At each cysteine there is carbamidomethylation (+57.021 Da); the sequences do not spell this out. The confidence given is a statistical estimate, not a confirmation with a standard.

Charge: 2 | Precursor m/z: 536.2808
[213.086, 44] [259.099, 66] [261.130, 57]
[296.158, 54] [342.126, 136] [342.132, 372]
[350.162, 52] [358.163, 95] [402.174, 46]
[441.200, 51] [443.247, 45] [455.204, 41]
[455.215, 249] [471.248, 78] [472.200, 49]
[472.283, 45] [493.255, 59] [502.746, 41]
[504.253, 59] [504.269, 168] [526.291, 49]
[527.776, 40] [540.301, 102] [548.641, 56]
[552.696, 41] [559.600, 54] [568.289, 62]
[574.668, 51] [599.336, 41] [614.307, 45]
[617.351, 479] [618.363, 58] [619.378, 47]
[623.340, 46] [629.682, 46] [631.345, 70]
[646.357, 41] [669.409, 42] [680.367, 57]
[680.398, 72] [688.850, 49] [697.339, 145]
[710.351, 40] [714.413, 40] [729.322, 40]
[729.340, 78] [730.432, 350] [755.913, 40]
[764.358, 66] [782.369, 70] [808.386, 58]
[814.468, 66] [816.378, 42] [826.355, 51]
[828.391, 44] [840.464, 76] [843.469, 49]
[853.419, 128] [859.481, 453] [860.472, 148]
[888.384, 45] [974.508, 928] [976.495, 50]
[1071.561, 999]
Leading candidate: PDEILEEVK
Conf.: 99%
Calculated monoisotopic mass: 1070.5496 Da | Explained intensity: 63% | Backbone bonds with an ion: 6 of 8 | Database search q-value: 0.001 | Precursor neutral mass: 1070.547 Da | Peptide ends: one end was not made by the enzyme
Marked peaks:
[213.086, 44] [b2] [259.099, 66] [?] [261.130, 57] [?]
[296.158, 54] [?] [342.126, 136] [?] [342.132, 372] [b3]
[350.162, 52] [?] [358.163, 95] [internal DEI] [402.174, 46] [?]
[441.200, 51] [?] [443.247, 45] [?] [455.204, 41] [?]
[455.215, 249] [b4] [471.248, 78] [internal DEIL] [472.200, 49] [?]
[472.283, 45] [?] [493.255, 59] [?] [502.746, 41] [?]
[504.253, 59] [?] [504.269, 168] [y4] [526.291, 49] [?]
[527.776, 40] [precursor-NH3++] [540.301, 102] [a5] [548.641, 56] [?]
[552.696, 41] [?] [559.600, 54] [?] [568.289, 62] [b5]
[574.668, 51] [?] [599.336, 41] [y5-H2O] [614.307, 45] [?]
[617.351, 479] [y5] [618.363, 58] [?] [619.378, 47] [?]
[623.340, 46] [?] [629.682, 46] [?] [631.345, 70] [?]
[646.357, 41] [?] [669.409, 42] [?] [680.367, 57] [?]
[680.398, 72] [?] [688.850, 49] [?] [697.339, 145] [b6]
[710.351, 40] [?] [714.413, 40] [?] [729.322, 40] [?]
[729.340, 78] [?] [730.432, 350] [y6] [755.913, 40] [?]
[764.358, 66] [?] [782.369, 70] [?] [808.386, 58] [b7-H2O]
[814.468, 66] [?] [816.378, 42] [?] [826.355, 51] [?]
[828.391, 44] [?] [840.464, 76] [?] [843.469, 49] [?]
[853.419, 128] [?] [859.481, 453] [y7] [860.472, 148] [?]
[888.384, 45] [?] [974.508, 928] [y8] [976.495, 50] [?]
[1071.561, 999] [precursor]

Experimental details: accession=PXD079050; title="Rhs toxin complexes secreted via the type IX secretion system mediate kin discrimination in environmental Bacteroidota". The specimen is from Chryseobacterium nematophagum. Sample details: material: culture supernatant (secreted proteins); time: overnight culture; extract: TCA precipitation. Enzyme: trypsin. Run on timsTOF HT.